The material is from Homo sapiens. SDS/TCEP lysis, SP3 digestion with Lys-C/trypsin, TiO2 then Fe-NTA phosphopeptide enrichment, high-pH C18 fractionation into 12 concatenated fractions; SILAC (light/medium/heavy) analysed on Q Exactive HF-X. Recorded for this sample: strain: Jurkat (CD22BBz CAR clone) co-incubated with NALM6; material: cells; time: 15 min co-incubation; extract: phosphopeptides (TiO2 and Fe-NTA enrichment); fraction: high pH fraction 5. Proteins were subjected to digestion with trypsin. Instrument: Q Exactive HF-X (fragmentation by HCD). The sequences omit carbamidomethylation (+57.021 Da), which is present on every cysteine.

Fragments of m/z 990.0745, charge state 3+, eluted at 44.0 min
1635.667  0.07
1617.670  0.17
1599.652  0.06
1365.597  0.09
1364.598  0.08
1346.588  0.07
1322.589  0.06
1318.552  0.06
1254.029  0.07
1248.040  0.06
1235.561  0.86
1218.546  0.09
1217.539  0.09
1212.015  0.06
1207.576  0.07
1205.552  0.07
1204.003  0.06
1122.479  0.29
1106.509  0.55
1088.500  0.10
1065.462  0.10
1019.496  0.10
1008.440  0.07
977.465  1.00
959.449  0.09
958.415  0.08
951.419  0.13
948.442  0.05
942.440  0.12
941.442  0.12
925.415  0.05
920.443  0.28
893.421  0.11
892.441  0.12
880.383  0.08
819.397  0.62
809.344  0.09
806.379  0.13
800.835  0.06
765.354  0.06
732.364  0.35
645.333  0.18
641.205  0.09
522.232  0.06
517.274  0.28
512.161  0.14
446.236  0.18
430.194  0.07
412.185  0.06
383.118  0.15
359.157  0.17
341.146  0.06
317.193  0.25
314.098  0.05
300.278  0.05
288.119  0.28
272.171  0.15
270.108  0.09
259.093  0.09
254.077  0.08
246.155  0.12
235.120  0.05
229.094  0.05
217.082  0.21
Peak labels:
217.082 b2
235.120 internal PH
246.155 y2
259.093 internal EE
270.108 b3-H2O
288.119 b3
317.193 y3
341.146 b4-H2O
359.157 b4
412.185 b5-H2O
430.194 b5
446.236 y4
517.274 y5
522.232 internal PHTDA
645.333 y6
732.364 y7
765.354 b8
819.397 y8
880.383 b9
920.443 y9
951.419 b10
959.449 y10-H2O
977.465 y10
1008.440 b11
1065.462 b12
1088.500 y11-H2O
1106.509 y11
1122.479 b13
1207.576 a14
1235.561 b14
1322.589 b15
1346.588 y13-H2O
1364.598 y13
1365.597 y13 M+1
Candidate: SEAAAPHTDAGGGLSS[Phospho]DEEEGTSSQAEAAR (confidence 60%); else SEAAAPHTDAGGGLS[Phospho]SDEEEGTSSQAEAAR (confidence 35%)
Source protein: DNA repair protein complementing XP-C cells (XPC, Q01831) | Residues: 869-898